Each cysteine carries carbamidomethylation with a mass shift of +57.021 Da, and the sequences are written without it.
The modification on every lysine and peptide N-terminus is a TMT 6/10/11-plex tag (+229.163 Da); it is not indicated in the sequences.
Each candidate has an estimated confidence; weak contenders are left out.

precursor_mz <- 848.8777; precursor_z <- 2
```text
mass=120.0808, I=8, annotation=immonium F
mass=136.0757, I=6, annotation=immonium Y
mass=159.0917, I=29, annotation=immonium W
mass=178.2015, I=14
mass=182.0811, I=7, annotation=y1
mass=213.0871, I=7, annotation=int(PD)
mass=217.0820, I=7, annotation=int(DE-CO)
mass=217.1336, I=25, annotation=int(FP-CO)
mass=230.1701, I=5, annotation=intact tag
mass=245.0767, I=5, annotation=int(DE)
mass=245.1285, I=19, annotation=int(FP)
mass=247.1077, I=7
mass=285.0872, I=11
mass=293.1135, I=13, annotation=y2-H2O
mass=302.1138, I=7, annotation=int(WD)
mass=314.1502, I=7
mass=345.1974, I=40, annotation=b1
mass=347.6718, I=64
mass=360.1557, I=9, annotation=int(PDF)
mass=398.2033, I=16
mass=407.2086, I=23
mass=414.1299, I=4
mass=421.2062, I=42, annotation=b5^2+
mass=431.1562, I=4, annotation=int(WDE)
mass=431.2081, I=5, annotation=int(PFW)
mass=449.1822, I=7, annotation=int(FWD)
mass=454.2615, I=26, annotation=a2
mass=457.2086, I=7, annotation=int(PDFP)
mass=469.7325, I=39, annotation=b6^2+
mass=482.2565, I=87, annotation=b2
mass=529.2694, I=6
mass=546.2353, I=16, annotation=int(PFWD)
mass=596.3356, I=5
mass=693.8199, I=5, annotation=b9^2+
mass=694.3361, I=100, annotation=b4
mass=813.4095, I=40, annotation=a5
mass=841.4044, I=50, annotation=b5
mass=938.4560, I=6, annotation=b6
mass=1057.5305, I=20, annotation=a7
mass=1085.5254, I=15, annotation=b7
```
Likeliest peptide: DHPDFPFWDEY (prob. 0.99)
PTMs: only the fixed ones
Formula: C79[13C]4H102N15[15N]O23
Theoretical neutral mass: 1695.7408 Da
Mass error: +0.0 ppm
Backbone bonds with an ion: 8 of 10
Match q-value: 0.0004
Protein: Estradiol 17 beta-dehydrogenase 5 (Akr1c6, P70694)
Residues: 313-323
Observed mass: 1695.741 Da
Residues the ladder does not order: P3-D4, W8-D9

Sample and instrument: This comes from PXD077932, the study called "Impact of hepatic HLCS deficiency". Material from Mus musculus was analysed. Sample details: run type: fraction series; material: liver; genotype: Hlcs floxed; time: 24 h fasted; tmt mix: eGFP-injected control and iCre-injected Hlcs liver knockout; fraction: 19. Digestion was done with trypsin. Fragmentation: HCD; instrument: Orbitrap Fusion Lumos.